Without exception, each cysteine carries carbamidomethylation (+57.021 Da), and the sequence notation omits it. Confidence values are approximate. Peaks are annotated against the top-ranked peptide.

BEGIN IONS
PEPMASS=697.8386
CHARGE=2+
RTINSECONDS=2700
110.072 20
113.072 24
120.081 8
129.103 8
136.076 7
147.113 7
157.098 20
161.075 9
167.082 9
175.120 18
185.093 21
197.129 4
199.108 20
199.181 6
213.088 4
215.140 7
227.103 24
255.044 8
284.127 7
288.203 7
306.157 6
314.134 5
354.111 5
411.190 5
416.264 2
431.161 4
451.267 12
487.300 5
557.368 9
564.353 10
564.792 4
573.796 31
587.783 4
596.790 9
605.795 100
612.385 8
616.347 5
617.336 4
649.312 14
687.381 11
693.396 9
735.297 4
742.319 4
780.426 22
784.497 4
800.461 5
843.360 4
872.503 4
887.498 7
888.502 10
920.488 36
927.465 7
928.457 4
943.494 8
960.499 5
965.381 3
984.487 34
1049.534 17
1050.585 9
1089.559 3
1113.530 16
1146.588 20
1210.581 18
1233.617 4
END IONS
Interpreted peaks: 136.076: imm. Y | 157.098: a2 | 167.082: b2-H2O | 175.120: y1 | 185.093: b2 | 199.108: int PE-CO | 227.103: int PE | 284.127: int PEG | 288.203: y2 | 314.134: int SPE | 411.190: b4 | 431.161: int PEGM[Oxidation] | 451.267: y3 | 564.353: y4 | 573.796: y10-CH4SO²⁺ | 596.790: y10-H2O²⁺ | 605.795: y10²⁺ | 649.312: y11²⁺ | 693.396: y5 | 780.426: y6 | 920.488: y8-CH4SO | 927.465: y7 | 984.487: y8 | 1049.534: y9-CH4SO | 1113.530: y9 | 1146.588: y10-CH4SO | 1210.581: y10 | 1233.617: y11-CH4SO
Hits:
* PSPEGM[Oxidation]SEIYLR (99%)
Matched intensity: 68%
Backbone bonds with an ion: 11 of 11
Observed mass: 1393.663 Da
Stretches of unproven order: none

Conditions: This sample is of Homo sapiens origin. Dissociation method: HCD.